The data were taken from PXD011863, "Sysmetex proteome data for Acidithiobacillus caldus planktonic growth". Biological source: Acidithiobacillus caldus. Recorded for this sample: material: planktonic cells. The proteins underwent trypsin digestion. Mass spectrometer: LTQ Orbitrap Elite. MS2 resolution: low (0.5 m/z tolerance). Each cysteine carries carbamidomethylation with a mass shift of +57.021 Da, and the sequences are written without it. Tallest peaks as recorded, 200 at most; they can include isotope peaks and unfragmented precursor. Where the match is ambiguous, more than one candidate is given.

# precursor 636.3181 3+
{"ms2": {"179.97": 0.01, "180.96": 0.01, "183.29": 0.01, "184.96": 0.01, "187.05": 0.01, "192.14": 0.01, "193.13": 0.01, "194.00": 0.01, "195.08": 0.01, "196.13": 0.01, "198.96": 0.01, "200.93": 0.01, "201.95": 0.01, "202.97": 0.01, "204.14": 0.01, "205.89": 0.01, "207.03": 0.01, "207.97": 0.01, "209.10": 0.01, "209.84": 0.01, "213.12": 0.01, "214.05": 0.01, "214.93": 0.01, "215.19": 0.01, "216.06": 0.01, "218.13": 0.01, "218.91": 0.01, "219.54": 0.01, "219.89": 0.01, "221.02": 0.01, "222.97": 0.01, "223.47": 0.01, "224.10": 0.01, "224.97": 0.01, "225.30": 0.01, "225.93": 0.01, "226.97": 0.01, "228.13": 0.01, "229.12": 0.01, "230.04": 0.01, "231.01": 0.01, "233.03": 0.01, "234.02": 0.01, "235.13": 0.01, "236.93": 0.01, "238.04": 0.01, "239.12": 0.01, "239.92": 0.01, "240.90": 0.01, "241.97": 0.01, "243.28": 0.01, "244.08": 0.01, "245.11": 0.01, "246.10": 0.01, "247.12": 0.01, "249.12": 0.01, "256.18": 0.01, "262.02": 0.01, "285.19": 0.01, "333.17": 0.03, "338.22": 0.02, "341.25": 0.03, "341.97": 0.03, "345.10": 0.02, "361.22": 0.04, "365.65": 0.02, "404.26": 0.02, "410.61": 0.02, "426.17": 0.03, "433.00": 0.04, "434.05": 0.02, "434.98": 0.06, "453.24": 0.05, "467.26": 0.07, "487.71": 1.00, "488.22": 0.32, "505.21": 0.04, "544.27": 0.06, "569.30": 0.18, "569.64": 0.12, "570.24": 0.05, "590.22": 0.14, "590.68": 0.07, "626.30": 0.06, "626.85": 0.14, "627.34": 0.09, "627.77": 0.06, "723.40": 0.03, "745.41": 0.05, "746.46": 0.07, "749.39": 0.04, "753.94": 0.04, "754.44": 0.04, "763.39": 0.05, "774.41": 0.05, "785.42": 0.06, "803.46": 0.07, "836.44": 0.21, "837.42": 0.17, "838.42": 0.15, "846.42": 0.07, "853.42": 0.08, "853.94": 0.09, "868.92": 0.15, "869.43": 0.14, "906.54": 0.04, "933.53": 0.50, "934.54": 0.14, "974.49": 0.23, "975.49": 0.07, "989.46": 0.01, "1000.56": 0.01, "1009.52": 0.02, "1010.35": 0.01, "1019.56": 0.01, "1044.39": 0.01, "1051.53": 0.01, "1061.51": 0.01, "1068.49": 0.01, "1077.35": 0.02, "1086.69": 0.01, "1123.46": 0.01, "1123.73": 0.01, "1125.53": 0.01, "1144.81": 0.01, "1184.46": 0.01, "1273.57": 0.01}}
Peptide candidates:
1. VAMVNHAPLPGGECLWR - 0.99
Molecular formula: C84H131N25O22S2 | Monoisotopic mass: 1905.9342 Da | Error: -0.9 ppm | Backbone bonds with an ion: 6 of 16 | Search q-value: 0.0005 | Precursor neutral mass: 1905.932 Da | Order not fixed by the main ion series: V1-A2, M3-V4, N5-A7, P8-L9, P10-G12, E13-L15, W16-R17
Marked peaks: 361.22 (y2) | 467.26 (b9 2+) | 487.71 (y8 2+) | 723.40 (b7) | 753.94 (y13 2+) | 763.39 (y5) | 868.92 (y15 2+) | 933.53 (b9) | 934.54 (b9 isotope) | 974.49 (y8) | 975.49 (y8 isotope)